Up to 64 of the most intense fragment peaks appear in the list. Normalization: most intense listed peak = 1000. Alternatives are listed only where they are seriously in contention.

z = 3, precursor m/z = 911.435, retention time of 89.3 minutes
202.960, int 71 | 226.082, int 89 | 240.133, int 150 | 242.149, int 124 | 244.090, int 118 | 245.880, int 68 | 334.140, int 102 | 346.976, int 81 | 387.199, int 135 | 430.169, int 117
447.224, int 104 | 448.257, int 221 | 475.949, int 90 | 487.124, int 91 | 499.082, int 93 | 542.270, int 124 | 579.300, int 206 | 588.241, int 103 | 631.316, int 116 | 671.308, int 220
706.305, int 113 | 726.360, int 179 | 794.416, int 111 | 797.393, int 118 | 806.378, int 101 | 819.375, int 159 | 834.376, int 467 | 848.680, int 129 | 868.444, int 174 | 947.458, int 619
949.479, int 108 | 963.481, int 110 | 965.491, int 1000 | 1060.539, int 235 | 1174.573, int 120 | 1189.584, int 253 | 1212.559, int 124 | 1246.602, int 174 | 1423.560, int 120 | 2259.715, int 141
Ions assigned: y4 448.257, y5 579.300, y6 726.360, y7 797.393, y8 868.444, y9 965.491, b2 242.149, b4 542.270, b5 671.308, b6 834.376, b7 947.458, b8 1060.539, b9 1189.584, b10 1246.602, b3-H2O 387.199, a6 806.378, int. EN-H2O 226.082, int. PAA 240.133, int. EN 244.090, int. EGF 334.140, int. YHE 430.169, int. IEGF 447.224
Sequence: IQYHEYIIEGFENMPAAFMGMLK
Conf.: very high
Close rivals: none close
Chemical formula: C126H186N28O34S3; Monoisotopic mass: 2731.2848 Da; Intensity explained: 72%; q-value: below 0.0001; Precursor neutral mass: 2731.283 Da; Residues the ladder does not order: I1-Q2, Y3-H4, F11-M14, G20-K23

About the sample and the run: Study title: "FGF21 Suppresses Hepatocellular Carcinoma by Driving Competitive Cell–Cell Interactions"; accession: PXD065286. Sample source (organism): Canis lupus familiaris. Sample conditions: strain: MDCK; material: cells; genotype: FLAG-tagged ASK1 stable expression with tetracycline-inducible Scrib shRNA; extract: biotin switch, anti-FLAG immunoprecipitation of ASK1, trypsin digest. The digest was prepared with trypsin. The experiment used Q Exactive as its mass spectrometer.